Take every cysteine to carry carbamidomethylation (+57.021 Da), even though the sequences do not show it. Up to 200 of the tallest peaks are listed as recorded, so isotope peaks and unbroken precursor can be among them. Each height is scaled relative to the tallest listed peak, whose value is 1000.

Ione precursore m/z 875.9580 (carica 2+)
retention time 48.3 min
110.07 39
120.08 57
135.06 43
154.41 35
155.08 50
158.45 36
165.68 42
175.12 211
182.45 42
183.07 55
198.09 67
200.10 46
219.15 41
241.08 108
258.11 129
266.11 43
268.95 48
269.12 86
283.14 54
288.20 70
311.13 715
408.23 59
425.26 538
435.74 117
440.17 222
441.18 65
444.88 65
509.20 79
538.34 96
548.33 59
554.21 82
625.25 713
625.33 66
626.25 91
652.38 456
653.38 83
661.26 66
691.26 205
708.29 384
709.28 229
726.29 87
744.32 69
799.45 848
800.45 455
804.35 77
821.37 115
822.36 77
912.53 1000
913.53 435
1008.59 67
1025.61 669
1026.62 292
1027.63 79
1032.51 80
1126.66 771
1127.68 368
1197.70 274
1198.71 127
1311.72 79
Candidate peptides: {"(pyro)-QAQENATLLFNIHLR": "secure, 99%"}
Formula: C78H123N23O23
Calculated monoisotopic mass: 1749.9162 Da
Organism: Homo sapiens
Measured neutral mass: 1749.901 Da
Identified fragments: 110.07 -> Imm-H | 120.08 -> Imm-F | 155.08 -> a2 | 175.12 -> y1 | 183.07 -> b2 | 200.10 -> int(AQ) | 258.11 -> int(QE) | 283.14 -> a3 | 288.20 -> y2 | 311.13 -> b3 | 408.23 -> y3-17 | 425.26 -> y3 | 440.17 -> b4 | 441.18 -> b4+i | 538.34 -> y4 | 554.21 -> b5 | 625.25 -> b6 | 626.25 -> b6+i | 652.38 -> y5 | 708.29 -> b7-18 | 709.28 -> b7-17 | 726.29 -> b7 | 799.45 -> y6 | 821.37 -> b8-18 | 822.36 -> b8-17 | 912.53 -> y7 | 913.53 -> y7+i | 1008.59 -> y8-17 | 1025.61 -> y8 | 1026.62 -> y8+i | 1126.66 -> y9 | 1197.70 -> y10 | 1198.71 -> y10+i

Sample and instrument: The sample analysed here came from Homo sapiens. Digested with trypsin. MS2 fragmentation method: HCD.